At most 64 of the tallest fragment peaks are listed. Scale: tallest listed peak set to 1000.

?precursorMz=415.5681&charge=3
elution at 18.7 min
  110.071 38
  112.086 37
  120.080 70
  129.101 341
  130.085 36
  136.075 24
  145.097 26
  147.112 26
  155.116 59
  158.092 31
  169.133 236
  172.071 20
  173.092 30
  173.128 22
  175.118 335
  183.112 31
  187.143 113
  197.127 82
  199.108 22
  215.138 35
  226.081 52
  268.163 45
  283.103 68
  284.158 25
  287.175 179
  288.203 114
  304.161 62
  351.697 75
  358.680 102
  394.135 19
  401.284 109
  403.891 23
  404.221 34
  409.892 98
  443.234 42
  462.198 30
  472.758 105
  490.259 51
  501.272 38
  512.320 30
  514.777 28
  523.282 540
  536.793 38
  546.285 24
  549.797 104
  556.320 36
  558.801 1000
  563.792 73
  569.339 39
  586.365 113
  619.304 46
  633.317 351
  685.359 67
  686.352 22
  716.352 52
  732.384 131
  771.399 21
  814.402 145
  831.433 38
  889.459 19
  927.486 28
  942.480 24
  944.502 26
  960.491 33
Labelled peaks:
| m/z | ion |
|---|---|
| 175.118 | y1 +R |
| 304.161 | y2 +E |
| 287.175 | y4 2+ +LR |
| 351.697 | y5 2+ +E |
| 831.433 | y6 +E |
| 944.502 | y7 +I |
| 472.758 | y7 2+ |
| 523.282 | y8 2+ +T |
| 558.801 | y9 2+ +A |
| 158.092 | y1-NH3 |
| 443.234 | y3-NH3 |
| 556.320 | y4-NH3 |
| 685.359 | y5-NH3 |
| 814.402 | y6-NH3 |
| 927.486 | y7-NH3 |
| 549.797 | y9-H2O 2+ |
| 183.112 | b2-NH3 |
| 284.158 | b3-NH3 |
| 409.892 | precursor-NH3 3+ |
| 145.097 | int. AT-CO |
| 173.092 | int. AT |
| 187.143 | int. TI-CO |
| 197.127 | int. TI-H2O |
| 215.138 | int. TI |
| 112.086 | R-NH3 immonium |
Putative IDs: {"KATIEELRER": 0.99}
PTMs: none; Elemental formula: C52H93N17O18; Calculated mass: 1243.6884 Da; Precursor error: -4.8 ppm; Share of listed intensity explained: 56%; Bonds covered: 8 of 9; Source protein: E3 ubiquitin-protein ligase UHRF2 (UHRF2, Q96PU4); Taxon: Homo sapiens

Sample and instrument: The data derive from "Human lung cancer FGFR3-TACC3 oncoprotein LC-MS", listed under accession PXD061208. Species: Homo sapiens. Sample details: strain: A549; material: cell lysate immunoprecipitate; extract: anti-FLAG immunoprecipitation. The enzyme used for digestion was trypsin. Spectra were acquired by HCD fragmentation; the instrument was Orbitrap Exploris 480.